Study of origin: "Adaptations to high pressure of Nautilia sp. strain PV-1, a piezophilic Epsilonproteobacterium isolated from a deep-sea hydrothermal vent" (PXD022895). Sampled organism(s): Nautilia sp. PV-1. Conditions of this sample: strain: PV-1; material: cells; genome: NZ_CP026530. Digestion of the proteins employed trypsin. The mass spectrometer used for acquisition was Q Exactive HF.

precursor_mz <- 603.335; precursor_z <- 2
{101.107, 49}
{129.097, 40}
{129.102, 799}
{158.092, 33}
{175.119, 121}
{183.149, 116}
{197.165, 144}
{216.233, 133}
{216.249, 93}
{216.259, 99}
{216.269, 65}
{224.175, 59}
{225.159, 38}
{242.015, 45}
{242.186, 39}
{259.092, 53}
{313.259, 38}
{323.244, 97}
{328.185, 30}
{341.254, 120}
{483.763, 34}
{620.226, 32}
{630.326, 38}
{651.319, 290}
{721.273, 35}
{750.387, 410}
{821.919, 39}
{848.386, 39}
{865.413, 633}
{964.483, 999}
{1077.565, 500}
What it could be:
1. KLVDVSQNFR - 0.99
Formula: C53H88N16O16 | Calculated monoisotopic mass: 1204.6564 Da | Intensity explained: 66% | Bonds covered: 6 of 9 | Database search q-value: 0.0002 | Protein match: DNA-directed RNA polymerase subunit beta' (rpoC, B9L7J7) | Observed mass: 1204.655 Da
What each peak is:
- y8, 964.48
- y7, 865.41
- y9, 1077.57
- y6, 750.39
- y5, 651.32
- y1, 175.12
- b3, 341.25
- b3-H2O, 323.24
- b2-H2O, 224.18
- a1, 101.11
- b2, 242.19
- y7-NH3, 848.39
- b2-NH3, 225.16
- a3, 313.26
- y1-NH3, 158.09
- int LVD, 328.19